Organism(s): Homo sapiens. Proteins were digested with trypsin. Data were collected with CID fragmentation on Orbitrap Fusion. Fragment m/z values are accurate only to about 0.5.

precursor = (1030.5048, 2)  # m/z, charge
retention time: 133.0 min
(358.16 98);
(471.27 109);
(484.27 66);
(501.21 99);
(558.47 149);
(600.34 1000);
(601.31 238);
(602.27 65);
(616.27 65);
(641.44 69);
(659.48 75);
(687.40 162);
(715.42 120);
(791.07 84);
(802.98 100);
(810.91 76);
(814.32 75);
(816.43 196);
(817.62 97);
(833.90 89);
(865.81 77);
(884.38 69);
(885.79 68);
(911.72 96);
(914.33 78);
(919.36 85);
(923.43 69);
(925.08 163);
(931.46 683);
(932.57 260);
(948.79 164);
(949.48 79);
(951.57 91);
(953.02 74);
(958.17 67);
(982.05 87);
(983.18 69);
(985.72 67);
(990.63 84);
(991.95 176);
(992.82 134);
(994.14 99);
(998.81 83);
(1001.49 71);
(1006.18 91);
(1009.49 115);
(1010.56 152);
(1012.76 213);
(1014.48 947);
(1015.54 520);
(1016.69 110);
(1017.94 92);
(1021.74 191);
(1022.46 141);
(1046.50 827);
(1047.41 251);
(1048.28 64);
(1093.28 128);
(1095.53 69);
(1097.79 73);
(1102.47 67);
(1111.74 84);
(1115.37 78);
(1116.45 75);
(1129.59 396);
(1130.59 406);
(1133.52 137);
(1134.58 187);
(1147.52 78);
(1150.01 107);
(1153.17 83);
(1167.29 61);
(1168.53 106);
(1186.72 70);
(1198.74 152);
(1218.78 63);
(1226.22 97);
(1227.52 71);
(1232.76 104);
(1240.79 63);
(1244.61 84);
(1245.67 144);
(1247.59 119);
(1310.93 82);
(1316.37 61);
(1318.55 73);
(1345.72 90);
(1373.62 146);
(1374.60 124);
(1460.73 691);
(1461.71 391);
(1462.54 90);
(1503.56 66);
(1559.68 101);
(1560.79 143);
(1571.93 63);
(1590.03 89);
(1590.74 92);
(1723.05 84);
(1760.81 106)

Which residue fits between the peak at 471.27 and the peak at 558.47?
A gap of 87.20 fits serine (S), residue mass 87.03.

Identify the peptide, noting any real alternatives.
1) (+229.16)-AGLSEEDDSLVDVYYR, 0.99

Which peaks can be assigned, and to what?
501.21  y3
600.34  y4
715.42  y5
814.32  y6
1014.48  y8
1129.59  y9
1244.61  y10
1373.62  y11
358.16  b2
471.27  b3
558.47  b4
687.40  b5
816.43  b6
931.46  b7
1046.50  b8
1133.52  b9
1345.72  b11
1460.73  b12
1559.68  b13
484.27  y3-NH3
1227.52  y10-NH3
1115.37  b9-H2O
659.48  a5
1021.74  parent-H2O²⁺
601.31  y4 iso1
817.62  b6 iso1
932.57  b7 iso1
1015.54  y8 iso1
1047.41  b8 iso1
1374.60  y11 iso1
1461.71  b12 iso1

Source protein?
Protein RRP5 homolog (PDCD11, Q14690), residues 1490 to 1505.